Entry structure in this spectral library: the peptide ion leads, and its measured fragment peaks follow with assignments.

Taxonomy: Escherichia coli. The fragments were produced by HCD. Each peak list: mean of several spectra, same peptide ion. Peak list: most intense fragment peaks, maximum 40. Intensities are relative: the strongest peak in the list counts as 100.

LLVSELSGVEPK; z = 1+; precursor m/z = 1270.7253
-----
{97.37, 33}
{129.10, 18} = y1-H2O
{141.18, 13}
{141.19, 22}
{175.12, 13}
{226.16, 13} = y2-H2O
{227.18, 13} = b2
{244.17, 100} = y2
{326.24, 11} = b3
{333.18, 9}
{355.20, 72} = y3-H2O
{373.21, 17} = y3
{395.27, 10}
{443.25, 18}
{472.28, 12} = y4
{524.31, 16}
{529.30, 74} = y5
{542.32, 58} = b5
{555.28, 10}
{556.33, 13}
{583.38, 10}
{599.12, 10}
{616.33, 73} = y6
{637.39, 12} = b6-H2O
{655.40, 34} = b6
{668.36, 10}
{686.37, 16}
{702.32, 12}
{715.40, 11}
{729.41, 31} = y7
{781.44, 34} = b8-H2O
{785.44, 11}
{799.45, 36} = b8
{880.51, 10} = b9-H2O
{898.53, 17} = b9
{945.48, 16} = y9
{991.52, 11}
{1009.55, 11} = b10-H2O
{1027.57, 13} = b10
{1252.71, 39} = precursor-H2O
-----
Chance of being right: 99%

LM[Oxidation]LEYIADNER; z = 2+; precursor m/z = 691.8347
-----
{101.07, 18}
{110.07, 60}
{120.08, 76}
{129.10, 34}
{130.09, 20}
{136.08, 46} = imm Y
{147.11, 31}
{158.09, 17} = y1-NH3
{159.09, 20}
{169.13, 29}
{171.11, 21}
{175.12, 100} = y1
{180.10, 75}
{183.15, 18}
{185.17, 23}
{187.14, 20}
{197.13, 28} = b2-CH4SO
{201.12, 50}
{207.11, 19}
{233.13, 16} = a2
{235.11, 17}
{261.13, 41} = b2
{277.12, 26}
{286.15, 20} = y2-H2O
{304.13, 23}
{418.21, 29} = y3
{431.24, 43}
{505.19, 17}
{577.24, 23}
{604.27, 18} = y5
{628.32, 19}
{659.86, 22}
{715.42, 25}
{716.41, 26}
{764.37, 23}
{835.41, 36}
{880.42, 30} = y7
{934.48, 22}
{1009.46, 22} = y8
{1122.55, 31} = y9
-----
Chance of being right: 99%

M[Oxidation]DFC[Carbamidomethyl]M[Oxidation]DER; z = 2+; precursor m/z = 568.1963
-----
{120.08, 13} = imm F
{129.10, 28}
{130.09, 8}
{133.04, 9} = imm C(cam)
{136.08, 100}
{141.07, 5}
{141.10, 16}
{147.11, 12}
{169.10, 13}
{171.08, 7}
{173.09, 6}
{175.12, 45} = y1
{181.10, 40}
{199.07, 9} = b2-CH4SO
{207.11, 7}
{217.06, 10}
{263.07, 14} = b2
{270.14, 8}
{273.09, 7}
{302.69, 10}
{304.16, 38} = y2
{419.19, 7} = y3
{450.18, 9}
{502.23, 11} = y4-CH4SO
{504.29, 8}
{566.22, 9} = y4
{572.76, 9}
{578.27, 15}
{581.76, 17}
{662.26, 20} = y5-CH4SO
{693.30, 9}
{726.26, 11} = y5
{809.33, 17} = y6-CH4SO
{822.34, 7}
{873.32, 5} = y6
{893.38, 10}
{924.36, 8} = y7-CH4SO
{934.33, 7}
{994.43, 13}
{1065.46, 8}
-----
Chance of being right: 99%

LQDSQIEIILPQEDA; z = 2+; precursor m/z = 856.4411
-----
{131.12, 3}
{136.08, 8}
{183.15, 5} = internal LP-CO
{198.12, 8} = internal PQ-CO
{205.08, 9} = y2
{211.14, 3} = internal LP
{216.10, 4} = internal SQ
{226.12, 65} = internal PQ
{227.07, 4}
{242.15, 12} = b2
{258.11, 5} = internal QE
{313.11, 4}
{316.11, 3} = y3-H2O
{355.16, 34} = internal PQE
{356.11, 4}
{357.18, 9} = b3
{444.17, 5} = y4-H2O
{444.21, 6} = internal DSQI
{453.16, 4}
{459.18, 3} = internal QDSQ
{462.18, 6} = y4
{468.25, 5} = internal LPQE
{470.19, 31} = internal PQED
{542.21, 11} = y5-NH3
{555.24, 10} = b5-NH3
{559.24, 100} = y5
{572.27, 8} = b5
{573.25, 6}
{583.27, 7}
{667.35, 4}
{668.33, 6} = b6-NH3
{672.32, 39} = y6
{685.35, 6} = b6
{686.34, 10}
{799.41, 6}
{814.39, 12} = b7
{912.51, 10}
{927.48, 16} = b8
{1040.56, 5} = b9
-----
Chance of being right: 99%